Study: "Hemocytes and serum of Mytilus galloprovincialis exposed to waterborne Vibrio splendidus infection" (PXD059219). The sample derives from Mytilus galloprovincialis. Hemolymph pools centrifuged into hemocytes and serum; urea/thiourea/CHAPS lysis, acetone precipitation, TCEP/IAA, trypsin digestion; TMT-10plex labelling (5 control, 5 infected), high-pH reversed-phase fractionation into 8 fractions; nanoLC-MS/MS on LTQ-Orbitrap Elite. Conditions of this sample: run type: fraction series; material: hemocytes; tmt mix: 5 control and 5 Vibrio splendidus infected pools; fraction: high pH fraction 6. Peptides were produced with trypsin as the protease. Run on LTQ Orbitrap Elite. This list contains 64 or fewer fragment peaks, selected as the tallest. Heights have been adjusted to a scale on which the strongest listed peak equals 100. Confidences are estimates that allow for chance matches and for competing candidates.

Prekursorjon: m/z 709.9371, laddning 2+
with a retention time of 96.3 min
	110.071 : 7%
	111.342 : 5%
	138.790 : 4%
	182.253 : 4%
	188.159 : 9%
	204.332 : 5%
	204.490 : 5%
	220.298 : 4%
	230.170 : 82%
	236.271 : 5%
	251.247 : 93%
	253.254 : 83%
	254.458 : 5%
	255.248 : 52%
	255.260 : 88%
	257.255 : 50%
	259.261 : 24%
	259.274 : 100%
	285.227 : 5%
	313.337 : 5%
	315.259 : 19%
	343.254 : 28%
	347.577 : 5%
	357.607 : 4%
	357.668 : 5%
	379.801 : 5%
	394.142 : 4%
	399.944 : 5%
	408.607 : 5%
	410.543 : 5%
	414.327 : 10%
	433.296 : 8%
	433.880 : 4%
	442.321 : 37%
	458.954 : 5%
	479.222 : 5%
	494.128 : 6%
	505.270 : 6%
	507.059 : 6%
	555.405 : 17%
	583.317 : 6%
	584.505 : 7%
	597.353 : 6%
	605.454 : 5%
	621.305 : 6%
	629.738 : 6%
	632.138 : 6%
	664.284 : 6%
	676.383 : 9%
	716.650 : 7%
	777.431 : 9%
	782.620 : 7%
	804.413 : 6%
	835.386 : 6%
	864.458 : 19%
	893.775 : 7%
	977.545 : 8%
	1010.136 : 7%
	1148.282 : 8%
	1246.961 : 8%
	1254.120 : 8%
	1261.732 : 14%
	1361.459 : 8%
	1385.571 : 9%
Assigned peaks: y2 +GK(tmt) = 433.296; y4 +NE = 676.383; y5 +T = 777.431; y6 +S = 864.458; y7 +I = 977.545; b1 +(tmt)-L = 343.254; b2 +V = 442.321; b3 +I = 555.405; a1 = 315.259; a2 = 414.327; tag ion = 230.170
Ranked matches: {"(tmt)-LVISTNEGK(tmt)": "99%"}
Theoretical neutral mass: 1417.8546 Da
Share of listed intensity explained: 24%